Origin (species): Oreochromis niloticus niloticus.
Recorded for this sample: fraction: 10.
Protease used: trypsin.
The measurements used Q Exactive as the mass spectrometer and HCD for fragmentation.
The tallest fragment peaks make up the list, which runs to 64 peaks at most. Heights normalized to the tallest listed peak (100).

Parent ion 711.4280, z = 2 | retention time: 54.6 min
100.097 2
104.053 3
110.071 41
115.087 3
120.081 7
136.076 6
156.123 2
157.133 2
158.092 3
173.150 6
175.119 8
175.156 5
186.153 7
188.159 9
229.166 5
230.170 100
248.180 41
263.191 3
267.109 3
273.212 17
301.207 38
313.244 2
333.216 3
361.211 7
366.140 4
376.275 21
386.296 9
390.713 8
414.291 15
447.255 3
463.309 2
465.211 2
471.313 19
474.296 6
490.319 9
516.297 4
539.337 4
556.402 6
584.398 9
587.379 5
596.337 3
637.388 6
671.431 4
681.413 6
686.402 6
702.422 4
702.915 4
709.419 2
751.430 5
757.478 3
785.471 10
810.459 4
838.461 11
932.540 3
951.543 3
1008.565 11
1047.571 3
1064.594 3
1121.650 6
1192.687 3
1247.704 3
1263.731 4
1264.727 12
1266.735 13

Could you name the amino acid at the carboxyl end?
That is lysine (K).

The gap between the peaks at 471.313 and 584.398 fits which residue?
The gap is 113.085, which matches leucine or isoleucine (L/I), residue mass 113.084.

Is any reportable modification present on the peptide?
Yes, the peptide bears a TMT 6/10/11-plex tag on the N-terminus and a TMT 6/10/11-plex tag on K9.

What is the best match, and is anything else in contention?
(+229.16)-AIGISNFNK(+229.16) 0.99

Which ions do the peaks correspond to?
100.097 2 ?
104.053 3 ?
110.071 41 ?
115.087 3 ?
120.081 7 imm F
136.076 6 ?
156.123 2 ?
157.133 2 ?
158.092 3 ?
173.150 6 ?
175.119 8 ?
175.156 5 ?
186.153 7 ?
188.159 9 ?
229.166 5 ?
230.170 100 cleaved tag
248.180 41 ?
263.191 3 ?
267.109 3 ?
273.212 17 a1
301.207 38 b1
313.244 2 ?
333.216 3 ?
361.211 7 ?
366.140 4 ?
376.275 21 y1
386.296 9 a2
390.713 8 ?
414.291 15 b2
447.255 3 ?
463.309 2 ?
465.211 2 ?
471.313 19 b3
474.296 6 ?
490.319 9 y2
516.297 4 ?
539.337 4 ?
556.402 6 a4
584.398 9 b4
587.379 5 ?
596.337 3 ?
637.388 6 y3
671.431 4 b5
681.413 6 ?
686.402 6 ?
702.422 4 parent-18^2
702.915 4 parent-17^2
709.419 2 ?
751.430 5 y4
757.478 3 a6
785.471 10 b6
810.459 4 ?
838.461 11 y5
932.540 3 b7
951.543 3 y6
1008.565 11 y7
1047.571 3 ?
1064.594 3 ?
1121.650 6 y8
1192.687 3 ?
1247.704 3 ?
1263.731 4 ?
1264.727 12 ?
1266.735 13 ?